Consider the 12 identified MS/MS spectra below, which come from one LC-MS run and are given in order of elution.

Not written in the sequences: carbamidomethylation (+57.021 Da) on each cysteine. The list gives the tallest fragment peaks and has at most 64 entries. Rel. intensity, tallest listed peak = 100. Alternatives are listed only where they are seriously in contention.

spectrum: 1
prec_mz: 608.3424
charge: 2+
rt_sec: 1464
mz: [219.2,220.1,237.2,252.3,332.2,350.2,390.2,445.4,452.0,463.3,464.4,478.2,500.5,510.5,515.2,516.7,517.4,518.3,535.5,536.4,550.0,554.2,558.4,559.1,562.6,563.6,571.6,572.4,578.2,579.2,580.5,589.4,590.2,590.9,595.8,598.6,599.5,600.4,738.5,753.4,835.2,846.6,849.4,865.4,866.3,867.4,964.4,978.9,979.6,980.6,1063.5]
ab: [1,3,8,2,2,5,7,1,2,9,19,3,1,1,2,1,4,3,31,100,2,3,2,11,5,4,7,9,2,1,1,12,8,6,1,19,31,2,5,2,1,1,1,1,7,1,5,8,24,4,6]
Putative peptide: VHLQTQQEVK[Label:13C(6)] - 99%
Modified residues: a heavy SILAC label on K10 | Error: -1.0 ppm | Protein match: Mitochondrial dicarboxylate carrier (Slc25a10, Q9QZD8) | Taxon: Mus musculus | Precursor neutral mass: 1214.670 Da
Fragment matches:
* 220.1 = b2-NH3
* 237.2 = b2
* 332.2 = b3-H2O
* 350.2 = b3
* 478.2 = b4
* 559.1 = y9 2+
* 599.5 = precursor-H2O 2+
* 738.5 = y6
* 866.3 = y7
* 867.4 = y7 isotope
* 964.4 = b8
* 979.6 = y8
* 980.6 = y8 isotope
* 1063.5 = b9

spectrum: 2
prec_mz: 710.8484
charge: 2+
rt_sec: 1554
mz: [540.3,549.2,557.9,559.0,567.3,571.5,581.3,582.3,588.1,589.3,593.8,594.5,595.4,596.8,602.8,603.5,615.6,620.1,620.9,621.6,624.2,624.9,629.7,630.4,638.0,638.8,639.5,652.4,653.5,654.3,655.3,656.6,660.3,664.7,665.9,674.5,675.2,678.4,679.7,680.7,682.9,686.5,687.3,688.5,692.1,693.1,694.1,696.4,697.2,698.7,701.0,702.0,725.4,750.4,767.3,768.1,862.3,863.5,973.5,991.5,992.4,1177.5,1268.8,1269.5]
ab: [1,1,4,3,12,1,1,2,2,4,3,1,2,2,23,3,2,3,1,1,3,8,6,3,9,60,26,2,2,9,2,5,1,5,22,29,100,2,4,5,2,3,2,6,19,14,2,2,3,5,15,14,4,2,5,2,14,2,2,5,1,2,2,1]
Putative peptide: TAAWEHAGGNTTAK[Label:13C(6)] - 90%
Modified residues: a heavy SILAC label on K14 | Error: -1.1 ppm | Protein match: MICAL-like protein 2 (Micall2, Q3TN34) | Taxon: Mus musculus | Precursor neutral mass: 1419.682 Da
Fragment matches:
* 589.3 = y11 2+
* 624.9 = y12 2+
* 654.3 = y7
* 655.3 = y7 isotope
* 725.4 = y8
* 767.3 = b7
* 862.3 = y9
* 973.5 = y10-H2O
* 991.5 = y10
* 992.4 = y10 isotope

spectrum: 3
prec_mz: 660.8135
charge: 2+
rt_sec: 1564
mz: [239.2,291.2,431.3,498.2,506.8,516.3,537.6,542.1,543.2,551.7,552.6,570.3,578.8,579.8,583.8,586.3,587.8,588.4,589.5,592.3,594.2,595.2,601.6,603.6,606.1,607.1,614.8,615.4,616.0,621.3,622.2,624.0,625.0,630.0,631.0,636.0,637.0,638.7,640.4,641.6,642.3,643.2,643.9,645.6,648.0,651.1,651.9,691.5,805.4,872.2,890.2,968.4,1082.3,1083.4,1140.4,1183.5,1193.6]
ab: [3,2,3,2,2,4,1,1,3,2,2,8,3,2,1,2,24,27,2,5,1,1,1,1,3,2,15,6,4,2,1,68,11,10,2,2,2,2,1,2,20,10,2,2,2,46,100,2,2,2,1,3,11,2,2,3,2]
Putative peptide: HTNYNMEHIR[Label:13C(6)] - 99%
Modified residues: a heavy SILAC label on R10 | Error: -0.9 ppm | Protein match: Alpha-actinin-1 (Actn1, Q7TPR4) | Taxon: Mus musculus | Precursor neutral mass: 1319.612 Da
Fragment matches:
* 239.2 = b2
* 431.3 = y3
* 516.3 = b4
* 543.2 = y4-NH3
* 592.3 = y9 2+
* 630.0 = b5
* 631.0 = b5 isotope
* 651.9 = precursor-H2O 2+
* 805.4 = y6
* 968.4 = y7
* 1082.3 = y8
* 1083.4 = y8 isotope
* 1183.5 = y9

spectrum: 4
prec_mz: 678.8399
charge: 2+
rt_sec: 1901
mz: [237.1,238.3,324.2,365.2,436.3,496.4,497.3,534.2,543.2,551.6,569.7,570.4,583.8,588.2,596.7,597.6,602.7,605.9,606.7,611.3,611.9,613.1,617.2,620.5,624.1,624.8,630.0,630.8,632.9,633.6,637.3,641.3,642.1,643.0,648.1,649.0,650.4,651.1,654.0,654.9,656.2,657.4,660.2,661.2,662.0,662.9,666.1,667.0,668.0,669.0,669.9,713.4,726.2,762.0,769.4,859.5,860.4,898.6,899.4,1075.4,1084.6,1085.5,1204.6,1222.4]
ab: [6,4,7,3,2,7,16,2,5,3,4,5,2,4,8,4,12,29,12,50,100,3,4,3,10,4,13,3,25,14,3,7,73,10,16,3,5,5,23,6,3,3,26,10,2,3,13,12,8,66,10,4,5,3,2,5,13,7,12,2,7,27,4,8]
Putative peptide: K[Label:13C(6)]HWWTDSGAEK[Label:13C(6)] - 99%
Modified residues: a heavy SILAC label on K1 and a heavy SILAC label on K11 | Error: -0.6 ppm | Protein match: Collagen alpha-1(III) chain (Col3a1, P08121) | Taxon: Mus musculus | Precursor neutral mass: 1355.665 Da
Fragment matches:
* 497.3 = y5
* 543.2 = y9 2+
* 602.7 = b10 2+ or y10-H2O 2+
* 611.9 = y10 2+
* 713.4 = y7
* 860.4 = b6
* 899.4 = y8
* 1075.4 = b9
* 1085.5 = y9
* 1222.4 = y10

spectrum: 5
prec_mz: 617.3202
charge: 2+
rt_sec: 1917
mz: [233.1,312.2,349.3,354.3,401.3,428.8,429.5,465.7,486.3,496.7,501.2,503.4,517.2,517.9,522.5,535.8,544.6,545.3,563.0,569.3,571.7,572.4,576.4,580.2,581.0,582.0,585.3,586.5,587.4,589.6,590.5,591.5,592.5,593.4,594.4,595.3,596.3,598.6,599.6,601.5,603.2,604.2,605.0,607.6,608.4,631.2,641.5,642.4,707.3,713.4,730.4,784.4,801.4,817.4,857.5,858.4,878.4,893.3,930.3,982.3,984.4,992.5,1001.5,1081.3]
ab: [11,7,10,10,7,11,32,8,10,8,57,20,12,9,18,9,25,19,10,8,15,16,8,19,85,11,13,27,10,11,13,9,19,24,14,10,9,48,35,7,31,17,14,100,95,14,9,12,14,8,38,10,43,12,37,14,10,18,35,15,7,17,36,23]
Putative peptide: TMAEAVQNHVK[Label:13C(6)] - 99%
Modified residues: a heavy SILAC label on K11 | Error: -1.7 ppm | Protein match: Thioredoxin reductase 2, mitochondrial (Txnrd2, Q9JLT4) | Taxon: Mus musculus | Precursor neutral mass: 1232.626 Da
Fragment matches:
* 233.1 = b2
* 401.3 = y7 2+
* 465.7 = y8 2+
* 501.2 = y9 2+
* 503.4 = y4
* 585.3 = b6-H2O
* 603.2 = b6
* 631.2 = y5
* 730.4 = y6
* 784.4 = y7-NH3
* 801.4 = y7
* 930.3 = y8
* 982.3 = b9
* 984.4 = y9-NH3
* 1001.5 = y9
* 1081.3 = b10

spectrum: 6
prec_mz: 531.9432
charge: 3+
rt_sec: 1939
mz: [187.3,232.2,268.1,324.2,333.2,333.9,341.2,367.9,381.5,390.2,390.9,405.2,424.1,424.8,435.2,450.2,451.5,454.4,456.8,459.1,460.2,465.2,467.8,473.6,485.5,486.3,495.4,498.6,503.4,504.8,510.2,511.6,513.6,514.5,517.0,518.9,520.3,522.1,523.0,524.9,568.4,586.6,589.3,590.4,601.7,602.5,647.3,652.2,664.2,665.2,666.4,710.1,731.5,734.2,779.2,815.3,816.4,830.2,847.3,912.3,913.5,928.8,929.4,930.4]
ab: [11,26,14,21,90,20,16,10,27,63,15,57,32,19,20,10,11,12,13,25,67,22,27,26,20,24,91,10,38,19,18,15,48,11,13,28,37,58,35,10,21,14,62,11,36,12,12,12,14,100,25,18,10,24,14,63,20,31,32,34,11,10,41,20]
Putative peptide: TDR[Label:13C(6)]PLPENPYHSR[Label:13C(6)] - 99%
Modified residues: a heavy SILAC label on R3 and a heavy SILAC label on R13 | Error: -1.3 ppm | Protein match: NADH dehydrogenase [ubiquinone] 1 alpha subcomplex subunit 8 (Ndufa8, Q9DCJ5) | Taxon: Mus musculus | Precursor neutral mass: 1592.808 Da
Fragment matches:
* 268.1 = y2
* 333.2 = y5 2+
* 390.2 = y6 2+
* 405.2 = y3
* 460.2 = y11 3+
* 465.2 = b8 2+
* 503.4 = y8 2+
* 504.8 = b9-H2O 2+
* 513.6 = b9 2+
* 568.4 = y4
* 589.3 = b5
* 590.4 = b5 isotope
* 647.3 = y5-H2O
* 665.2 = y5
* 666.4 = y5 isotope
* 815.3 = b7
* 816.4 = b7 isotope
* 929.4 = b8
* 930.4 = b8 isotope

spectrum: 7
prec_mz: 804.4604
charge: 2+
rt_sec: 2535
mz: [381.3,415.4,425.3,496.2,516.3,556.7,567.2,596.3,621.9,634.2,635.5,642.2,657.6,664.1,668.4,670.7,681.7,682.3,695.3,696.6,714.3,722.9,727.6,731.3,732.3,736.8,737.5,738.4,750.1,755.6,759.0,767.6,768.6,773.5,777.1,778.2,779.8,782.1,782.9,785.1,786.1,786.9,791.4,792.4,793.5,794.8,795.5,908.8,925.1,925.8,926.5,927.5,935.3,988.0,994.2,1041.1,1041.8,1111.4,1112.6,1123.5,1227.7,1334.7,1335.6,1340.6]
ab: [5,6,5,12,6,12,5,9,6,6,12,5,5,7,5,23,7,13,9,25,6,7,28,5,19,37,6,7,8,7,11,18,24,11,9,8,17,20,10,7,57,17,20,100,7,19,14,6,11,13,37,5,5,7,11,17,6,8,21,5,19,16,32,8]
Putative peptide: APVIDADK[Label:13C(6)]PVSSQLR[Label:13C(6)] - 99%
Modified residues: a heavy SILAC label on K8 and a heavy SILAC label on R15 | Error: -1.2 ppm | Protein match: Cytoplasmic dynein 1 heavy chain 1 (Dync1h1, Q9JHU4) | Taxon: Mus musculus | Precursor neutral mass: 1606.906 Da
Fragment matches:
* 381.3 = b4
* 496.2 = b5
* 567.2 = b6
* 596.3 = y5
* 682.3 = b7
* 695.3 = y6
* 714.3 = b14 2+
* 792.4 = y7
* 793.5 = y7 isotope
* 795.5 = precursor-H2O 2+
* 926.5 = y8
* 927.5 = y8 isotope
* 1112.6 = y10
* 1227.7 = y11
* 1340.6 = y12

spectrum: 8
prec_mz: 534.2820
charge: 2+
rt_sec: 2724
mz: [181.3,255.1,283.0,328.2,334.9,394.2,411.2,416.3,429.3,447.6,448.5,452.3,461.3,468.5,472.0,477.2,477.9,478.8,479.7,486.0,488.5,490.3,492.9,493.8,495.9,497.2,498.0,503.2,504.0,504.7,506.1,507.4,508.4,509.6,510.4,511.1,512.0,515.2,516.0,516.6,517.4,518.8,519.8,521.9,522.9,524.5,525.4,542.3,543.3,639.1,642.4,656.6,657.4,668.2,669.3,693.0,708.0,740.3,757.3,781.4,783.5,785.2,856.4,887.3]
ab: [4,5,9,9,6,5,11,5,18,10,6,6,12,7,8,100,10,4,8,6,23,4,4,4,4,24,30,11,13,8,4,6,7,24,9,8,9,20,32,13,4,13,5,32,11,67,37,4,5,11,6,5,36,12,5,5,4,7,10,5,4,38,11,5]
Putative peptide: GGPAQDLTFR[Label:13C(6)] - 99%
Modified residues: a heavy SILAC label on R10 | Error: -0.8 ppm | Protein match: Chondroitin sulfate proteoglycan 4 (Cspg4, Q8VHY0) | Taxon: Mus musculus | Precursor neutral mass: 1066.549 Da
Fragment matches:
* 181.3 = y1
* 255.1 = a4
* 283.0 = b4
* 328.2 = y2
* 394.2 = b5-NH3
* 411.2 = b5
* 429.3 = y3
* 477.2 = y8 2+
* 542.3 = y4
* 639.1 = b7
* 657.4 = y5
* 740.3 = b8
* 785.2 = y6
* 856.4 = y7
* 887.3 = b9

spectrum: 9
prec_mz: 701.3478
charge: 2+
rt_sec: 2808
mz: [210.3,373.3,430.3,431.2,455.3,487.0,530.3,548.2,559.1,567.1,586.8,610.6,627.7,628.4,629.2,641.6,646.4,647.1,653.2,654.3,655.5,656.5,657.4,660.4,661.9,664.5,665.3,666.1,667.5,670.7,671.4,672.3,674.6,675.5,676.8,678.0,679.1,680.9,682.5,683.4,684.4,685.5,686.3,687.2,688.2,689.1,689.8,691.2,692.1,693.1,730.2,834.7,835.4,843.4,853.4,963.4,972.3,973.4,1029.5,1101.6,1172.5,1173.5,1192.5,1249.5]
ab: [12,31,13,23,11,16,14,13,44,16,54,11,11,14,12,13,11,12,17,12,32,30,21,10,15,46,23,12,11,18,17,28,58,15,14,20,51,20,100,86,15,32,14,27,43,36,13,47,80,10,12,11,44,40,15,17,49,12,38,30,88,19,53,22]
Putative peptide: TQAEHYLWYGK[Label:13C(6)] - 99%
Modified residues: a heavy SILAC label on K11 | Error: -0.7 ppm | Protein match: Advillin (Avil, O88398) | Taxon: Mus musculus | Precursor neutral mass: 1400.681 Da
Fragment matches:
* 210.3 = y2
* 373.3 = y3
* 430.3 = b4
* 487.0 = y7 2+
* 559.1 = y4
* 567.1 = b5
* 586.8 = y9 2+
* 672.3 = y5
* 692.1 = precursor-H2O 2+
* 730.2 = b6
* 835.4 = y6
* 843.4 = b7
* 972.3 = y7
* 973.4 = y7 isotope
* 1029.5 = b8
* 1101.6 = y8
* 1172.5 = y9
* 1173.5 = y9 isotope
* 1192.5 = b9
* 1249.5 = b10

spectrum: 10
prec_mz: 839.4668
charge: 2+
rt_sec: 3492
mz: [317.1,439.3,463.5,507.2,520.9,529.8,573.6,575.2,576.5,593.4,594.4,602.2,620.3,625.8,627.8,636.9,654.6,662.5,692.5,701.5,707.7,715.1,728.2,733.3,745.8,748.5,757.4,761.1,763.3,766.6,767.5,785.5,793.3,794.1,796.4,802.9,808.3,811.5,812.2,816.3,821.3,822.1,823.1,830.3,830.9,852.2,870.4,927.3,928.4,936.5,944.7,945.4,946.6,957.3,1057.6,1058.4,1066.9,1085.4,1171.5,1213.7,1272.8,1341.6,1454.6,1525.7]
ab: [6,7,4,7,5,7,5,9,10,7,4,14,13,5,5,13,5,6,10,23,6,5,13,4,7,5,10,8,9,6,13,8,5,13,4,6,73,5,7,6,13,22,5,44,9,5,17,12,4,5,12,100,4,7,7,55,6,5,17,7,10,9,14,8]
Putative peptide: YLETLLHSQQQLAK[Label:13C(6)] - 99%
Modified residues: a heavy SILAC label on K14 | Error: -0.2 ppm | Protein match: Sorting nexin-1 (Snx1, Q9WV80) | Taxon: Mus musculus | Precursor neutral mass: 1676.919 Da
Fragment matches:
* 507.2 = b4
* 529.8 = y9 2+
* 575.2 = y5-H2O
* 593.4 = y5
* 602.2 = b5-H2O
* 620.3 = b5
* 636.9 = y11 2+
* 692.5 = y12-H2O 2+
* 701.5 = y12 2+
* 715.1 = b6-H2O
* 733.3 = b6
* 763.3 = b13 2+
* 808.3 = y7
* 830.3 = precursor-H2O 2+
* 852.2 = b7-H2O
* 870.4 = b7
* 927.3 = y8-H2O
* 945.4 = y8
* 957.3 = b8
* 1058.4 = y9
* 1085.4 = b9
* 1171.5 = y10
* 1213.7 = b10
* 1272.8 = y11
* 1341.6 = b11
* 1454.6 = b12
* 1525.7 = b13

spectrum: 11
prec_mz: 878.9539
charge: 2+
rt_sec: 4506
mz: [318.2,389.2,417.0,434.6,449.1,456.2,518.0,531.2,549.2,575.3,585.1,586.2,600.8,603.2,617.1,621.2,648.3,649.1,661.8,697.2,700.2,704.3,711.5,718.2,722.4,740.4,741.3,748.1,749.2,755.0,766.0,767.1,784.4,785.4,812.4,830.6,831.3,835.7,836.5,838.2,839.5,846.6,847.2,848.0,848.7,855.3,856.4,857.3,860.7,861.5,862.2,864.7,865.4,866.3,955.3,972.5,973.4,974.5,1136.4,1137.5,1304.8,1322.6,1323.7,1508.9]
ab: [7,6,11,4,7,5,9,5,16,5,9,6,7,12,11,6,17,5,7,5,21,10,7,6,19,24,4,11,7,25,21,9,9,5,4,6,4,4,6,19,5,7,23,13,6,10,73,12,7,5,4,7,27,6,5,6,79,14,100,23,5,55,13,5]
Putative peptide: TFSVWYVPEVTGTHK[Label:13C(6)] - 99%
Modified residues: a heavy SILAC label on K15 | Error: +0.3 ppm | Protein match: Filamin-A (Flna, Q8BTM8) | Taxon: Mus musculus | Precursor neutral mass: 1755.893 Da
Fragment matches:
* 318.2 = b3-H2O
* 389.2 = y7 2+
* 417.0 = b4-H2O
* 531.2 = y5-H2O
* 549.2 = y5
* 603.2 = b5-H2O
* 621.2 = b5
* 648.3 = y6
* 649.1 = y6 isotope
* 661.8 = y11 2+
* 711.5 = y12 2+
* 755.0 = y13 2+
* 784.4 = b6
* 785.4 = b6 isotope
* 855.3 = a7
* 856.4 = y8-H2O
* 865.4 = b7-H2O
* 866.3 = b7-H2O isotope
* 973.4 = y9
* 974.5 = y9 isotope
* 1136.4 = y10
* 1137.5 = y10 isotope
* 1322.6 = y11
* 1323.7 = y11 isotope

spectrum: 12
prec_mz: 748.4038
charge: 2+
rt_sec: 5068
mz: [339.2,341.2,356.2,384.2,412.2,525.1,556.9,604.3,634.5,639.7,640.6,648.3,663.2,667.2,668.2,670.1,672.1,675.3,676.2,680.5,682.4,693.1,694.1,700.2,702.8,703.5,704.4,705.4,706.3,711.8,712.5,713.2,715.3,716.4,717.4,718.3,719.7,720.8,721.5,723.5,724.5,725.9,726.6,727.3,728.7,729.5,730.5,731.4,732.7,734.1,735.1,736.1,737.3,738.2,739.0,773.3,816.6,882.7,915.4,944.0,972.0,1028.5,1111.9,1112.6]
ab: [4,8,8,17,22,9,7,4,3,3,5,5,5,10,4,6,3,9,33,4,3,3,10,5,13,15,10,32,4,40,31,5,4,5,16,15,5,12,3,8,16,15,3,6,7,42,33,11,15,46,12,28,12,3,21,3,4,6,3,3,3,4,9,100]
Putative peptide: GVAGVPAEFSIWTR[Label:13C(6)] - 98%
Modified residues: a heavy SILAC label on R14 | Error: +0.3 ppm | Protein match: Filamin-C (Flnc, Q8VHX6) | Taxon: Mus musculus | Precursor neutral mass: 1494.793 Da
Fragment matches:
* 356.2 = a5
* 384.2 = b5
* 556.9 = y9 2+
* 663.2 = b8-H2O
* 915.4 = b10
* 1028.5 = b11
* 1112.6 = y9

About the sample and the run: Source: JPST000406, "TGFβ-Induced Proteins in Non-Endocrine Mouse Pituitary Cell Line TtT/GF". Species of origin: Mus musculus. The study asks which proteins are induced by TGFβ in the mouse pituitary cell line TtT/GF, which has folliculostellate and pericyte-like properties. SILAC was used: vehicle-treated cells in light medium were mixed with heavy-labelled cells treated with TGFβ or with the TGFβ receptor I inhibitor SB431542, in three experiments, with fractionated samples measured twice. Conditions of this sample: strain: TtT/GF; material: cultured cells; silac mix: vehicle (light) and TGFβ (heavy); fraction: fraction 14. Proteins were digested with trypsin. Instrument: LTQ Orbitrap. Fragment m/z values are accurate only to about 0.5.